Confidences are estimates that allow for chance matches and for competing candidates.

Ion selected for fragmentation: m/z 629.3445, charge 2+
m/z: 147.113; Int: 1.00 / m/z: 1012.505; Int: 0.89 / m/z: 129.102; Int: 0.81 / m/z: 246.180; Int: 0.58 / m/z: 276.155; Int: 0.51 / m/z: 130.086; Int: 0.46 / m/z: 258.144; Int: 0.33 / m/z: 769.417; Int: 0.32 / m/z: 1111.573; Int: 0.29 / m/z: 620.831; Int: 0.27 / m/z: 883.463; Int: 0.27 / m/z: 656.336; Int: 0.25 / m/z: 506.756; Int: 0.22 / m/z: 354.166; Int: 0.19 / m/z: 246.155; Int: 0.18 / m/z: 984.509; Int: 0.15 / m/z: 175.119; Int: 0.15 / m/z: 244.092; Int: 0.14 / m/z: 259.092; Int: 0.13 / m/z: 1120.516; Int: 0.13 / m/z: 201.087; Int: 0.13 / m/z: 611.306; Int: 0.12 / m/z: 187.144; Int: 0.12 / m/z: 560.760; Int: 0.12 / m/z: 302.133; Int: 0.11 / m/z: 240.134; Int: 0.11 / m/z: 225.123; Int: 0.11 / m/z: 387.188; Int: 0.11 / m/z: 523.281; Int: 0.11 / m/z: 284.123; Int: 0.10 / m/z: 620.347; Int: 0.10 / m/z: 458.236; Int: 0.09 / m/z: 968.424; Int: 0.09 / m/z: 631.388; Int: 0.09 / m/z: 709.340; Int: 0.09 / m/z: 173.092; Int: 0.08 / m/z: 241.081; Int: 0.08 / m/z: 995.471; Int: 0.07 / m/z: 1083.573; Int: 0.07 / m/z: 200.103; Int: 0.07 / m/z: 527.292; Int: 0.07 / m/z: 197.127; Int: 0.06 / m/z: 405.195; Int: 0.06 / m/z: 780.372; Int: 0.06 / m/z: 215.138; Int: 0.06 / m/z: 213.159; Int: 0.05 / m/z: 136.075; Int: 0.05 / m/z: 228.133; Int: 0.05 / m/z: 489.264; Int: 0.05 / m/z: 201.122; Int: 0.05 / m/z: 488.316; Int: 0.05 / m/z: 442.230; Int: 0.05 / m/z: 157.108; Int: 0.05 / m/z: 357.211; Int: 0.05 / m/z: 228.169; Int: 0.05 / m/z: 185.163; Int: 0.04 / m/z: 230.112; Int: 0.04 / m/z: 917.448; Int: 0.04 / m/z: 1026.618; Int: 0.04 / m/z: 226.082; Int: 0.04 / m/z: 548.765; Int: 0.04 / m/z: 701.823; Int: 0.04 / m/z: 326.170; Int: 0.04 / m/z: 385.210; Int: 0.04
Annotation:
ion	m/z
y1	147.113
y2	246.180
y4	489.264
b4	527.292
b5	656.336
b6	769.417
b6^2+	385.210
b7	883.463
b7^2+	442.230
b8	1012.505
b8^2+	506.756
b9	1111.573
y1-H2O	129.102
y1-NH3	130.086
y2-H2O	228.169
y3-H2O	357.211
y9-H2O	1083.573
b8-NH3	995.471
a8	984.509
p-NH3^2+	620.831
internal-NE-H2O	226.082
internal-IN	228.133
internal-EE-H2O	241.081
internal-NE	244.092
internal-EE	259.092
Matches:
1) RLQEEINEVK	0.99
Modified residues: none; Formula: C53H92N16O19; Precursor mass error: +1.6 ppm; Matched intensity: 61%; Observed mass: 1256.674 Da; Residues whose order the peaks leave open: R1-E4

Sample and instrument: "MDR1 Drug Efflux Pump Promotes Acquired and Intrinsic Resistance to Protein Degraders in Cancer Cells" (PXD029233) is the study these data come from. The sample is from Homo sapiens. Sample details: strain: SUM159; material: cancer cells; resistance: MZ1-resistant; extract: total proteome. The digestion used trypsin. Peptide fragmentation: HCD.